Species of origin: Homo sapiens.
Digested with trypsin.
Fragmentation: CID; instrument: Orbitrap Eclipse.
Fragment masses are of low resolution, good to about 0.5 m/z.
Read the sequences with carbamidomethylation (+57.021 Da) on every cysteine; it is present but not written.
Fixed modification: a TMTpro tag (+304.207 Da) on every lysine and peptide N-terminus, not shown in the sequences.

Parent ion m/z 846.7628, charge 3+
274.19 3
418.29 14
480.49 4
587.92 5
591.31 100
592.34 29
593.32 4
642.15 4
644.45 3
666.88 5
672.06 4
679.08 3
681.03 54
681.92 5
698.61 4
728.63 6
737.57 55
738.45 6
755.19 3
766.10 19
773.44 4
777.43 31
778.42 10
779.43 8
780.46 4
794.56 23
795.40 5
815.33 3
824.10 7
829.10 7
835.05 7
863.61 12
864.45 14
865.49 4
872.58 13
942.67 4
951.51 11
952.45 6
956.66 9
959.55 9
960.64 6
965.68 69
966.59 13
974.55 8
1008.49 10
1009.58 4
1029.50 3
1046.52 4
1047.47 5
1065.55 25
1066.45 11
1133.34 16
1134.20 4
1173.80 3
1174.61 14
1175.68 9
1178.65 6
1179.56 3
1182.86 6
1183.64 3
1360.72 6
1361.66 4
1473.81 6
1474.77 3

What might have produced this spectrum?
LPEEWSQWLGGSSWPGYVR
Estimated probability: 99%

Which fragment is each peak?
274.19: y2; 591.31: y5; 777.43: y6; 864.45: y7; 951.51: y8; 1008.49: y9; 1065.55: y10; 1178.65: y11; 418.29: b1; 644.45: b3; 773.44: b4; 959.55: b5; 1046.52: b6; 1174.61: b7; 1360.72: b8; 681.03: b8(2+); 1473.81: b9; 737.57: b9(2+); 766.10: b10(2+); 794.56: b11(2+); 974.55: b14(2+); 1133.34: b17(2+); 1047.47: y10-H2O; 829.10: b12-H2O(2+); 872.58: b13-H2O(2+); 965.68: b14-H2O(2+); 592.34: y5 M+1; 778.42: y6 M+1; 865.49: y7 M+1; 952.45: y8 M+1; 960.64: b5 M+1; 1009.58: y9 M+1; 1066.45: y10 M+1; 1175.68: b7 M+1; 1179.56: y11 M+1; 1361.66: b8 M+1

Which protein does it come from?
Heat shock protein beta-1 (HSPB1, P04792), residues 38 to 56.

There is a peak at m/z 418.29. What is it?
The peak at m/z 418.29 is b1: the first residue (L), charge 1+.